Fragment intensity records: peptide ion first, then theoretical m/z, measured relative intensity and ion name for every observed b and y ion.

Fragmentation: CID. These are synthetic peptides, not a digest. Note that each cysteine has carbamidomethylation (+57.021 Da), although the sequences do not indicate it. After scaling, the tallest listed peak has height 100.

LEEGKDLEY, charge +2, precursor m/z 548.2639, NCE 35
182.081/41 y1 | 243.134/51 b2 |
279.150/2 b5^2 | 311.124/4 y2 |
372.177/9 b3 | 427.201/3 y7^2 |
429.198/2 b4 | 457.727/37 b8^2 |
491.722/4 y8^2 | 539.235/72 y4 |
557.293/4 b5 | 667.330/2 y5 |
672.320/8 b6 | 724.351/24 y6 |
785.404/16 b7 | 853.394/100 y7 |
914.447/97 b8 | 982.436/5 y8

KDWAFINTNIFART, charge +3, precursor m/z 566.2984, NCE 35
247.640/2 y4^2 | 276.167/5 y2 |
304.182/3 y5^2 | 347.204/26 y3 |
411.727/4 y7^2 | 430.208/2 b3 |
438.224/2 b7^2 | 468.749/3 y8^2 |
494.272/100 y4 | 501.246/8 b4 |
525.291/13 y9^2 | 545.769/22 b9^2 |
598.825/2 y10^2 | 602.311/46 b10^2 |
607.356/22 y5 | 634.343/2 y11^2 |
648.314/30 b5 | 675.846/4 b11^2 |
711.364/5 b12^2 | 721.399/12 y6 |
727.383/2 y12^2 | 761.398/21 b6 |
784.896/1 y13^2 | 789.415/22 b13^2 |
822.447/4 y7 | 875.441/10 b7 |
936.490/4 y8 | 976.489/3 b8 |
1090.532/8 b9 | 1203.616/1 b10

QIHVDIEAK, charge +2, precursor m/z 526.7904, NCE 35
218.150/82 y2 | 242.150/13 b2 |
288.155/2 y5^2 | 337.690/1 y6^2 |
347.193/6 y3 | 353.698/1 b6^2 |
379.209/11 b3 | 406.219/84 y7^2 |
453.738/2 b8^2 | 460.277/74 y4 |
462.761/8 y8^2 | 478.277/6 b4 |
575.304/71 y5 | 593.304/21 b5 |
674.372/35 y6 | 706.388/5 b6 |
811.431/100 y7 | 835.431/72 b7 |
906.468/12 b8 | 924.515/3 y8

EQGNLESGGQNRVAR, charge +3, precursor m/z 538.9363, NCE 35
246.156/1 y2 | 308.188/3 y5^2 |
345.224/3 y3 | 372.217/7 y6^2 |
400.728/7 y7^2 | 429.173/23 b4 |
472.755/100 y9^2 | 501.326/3 y4 |
593.818/61 y11^2 | 635.792/9 b12^2 |
650.839/16 y12^2 | 671.299/24 b6 |
679.350/40 y13^2 | 743.427/4 y6 |
872.374/1 b9

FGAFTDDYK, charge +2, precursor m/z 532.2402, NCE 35
205.097/55 b2 | 276.134/44 b3 |
310.176/65 y2 | 423.203/17 b4 |
425.203/11 y3 | 430.195/4 y7^2 |
540.230/14 y4 | 639.277/7 b6 |
641.278/85 y5 | 754.304/55 b7 |
788.346/100 y6 | 859.383/70 y7 |
916.405/39 y8 | 917.368/17 b8

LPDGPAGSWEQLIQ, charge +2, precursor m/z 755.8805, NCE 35
260.160/11 y2 | 326.171/2 b3 |
373.245/5 y3 | 383.193/2 b4 |
501.303/6 y4 | 551.282/3 b6 |
608.304/10 b7 | 630.346/5 y5 |
695.336/8 b8 | 816.425/5 y6 |
881.415/5 b9 | 960.479/3 y8 |
1010.458/8 b10 | 1138.516/21 b11 |
1251.600/59 b12 | 1364.684/100 b13

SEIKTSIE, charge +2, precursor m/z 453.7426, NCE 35
148.060/16 y1 | 217.082/53 b2 |
261.145/5 y2 | 330.166/13 b3 |
345.705/1 y6^2 | 410.227/2 y7^2 |
559.309/2 b5 | 577.319/29 y5 |
646.341/5 b6 | 690.403/100 y6 |
759.425/46 b7

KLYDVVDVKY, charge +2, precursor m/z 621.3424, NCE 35
242.186/2 b2 | 310.176/14 y2 |
405.250/2 b3 | 409.245/54 y3 |
520.277/16 b4 | 524.271/7 y4 |
530.805/4 b9^2 | 718.413/14 b6 |
722.408/13 y6 | 833.440/100 b7 |
837.435/6 y7 | 932.509/66 b8 |
1000.499/18 y8 | 1060.604/8 b9 |
1113.583/16 y9

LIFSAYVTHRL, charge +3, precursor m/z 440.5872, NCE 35
227.175/10 b2 | 374.244/2 b3 |
473.759/4 y8^2 | 547.293/100 y9^2 |
603.835/4 y10^2

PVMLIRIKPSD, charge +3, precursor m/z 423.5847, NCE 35
197.128/10 b2 | 318.130/11 y3 |
328.169/2 b3 | 355.723/2 b6^2 |
358.208/1 y6^2 | 412.265/2 b7^2 |
414.751/2 y7^2 | 441.253/1 b4 |
446.225/1 y4 | 471.293/11 y8^2 |
476.312/2 b8^2 | 524.839/2 b9^2 |
536.813/100 y9^2 | 559.309/2 y5 |
586.347/47 y10^2 | 828.494/1 y7 |
941.578/1 y8

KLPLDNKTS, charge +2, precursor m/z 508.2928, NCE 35
207.098/4 y2 | 225.121/4 y4^2 |
226.665/1 b4^2 | 242.186/18 b2 |
335.193/3 y3 | 387.703/25 y7^2 |
405.248/3 b7^2 | 444.245/10 y8^2 |
449.235/16 y4 | 452.323/2 b4 |
455.771/23 b8^2 | 564.262/6 y5 |
567.350/17 b5 | 677.346/3 y6 |
681.393/2 b6 | 774.399/100 y7 |
809.488/20 b7 | 887.483/15 y8

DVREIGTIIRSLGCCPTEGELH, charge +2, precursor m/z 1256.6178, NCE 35
500.246/1 b4 | 782.368/2 y7 |
884.484/2 b8 | 942.399/2 y8 |
964.988/2 b17^2 | 997.568/2 b9 |
1006.998/1 y18^2 | 1029.509/28 b18^2 |
1058.020/4 b19^2 | 1122.541/23 b20^2 |
1149.570/4 y20^2 | 1153.669/4 b10 |
1159.451/5 y10 | 1179.083/17 b21^2 |
1199.104/100 y21^2 | 1240.701/4 b11 |
1272.535/1 y11 | 1359.567/4 y12 |
1628.752/1 y14 | 1899.905/1 y17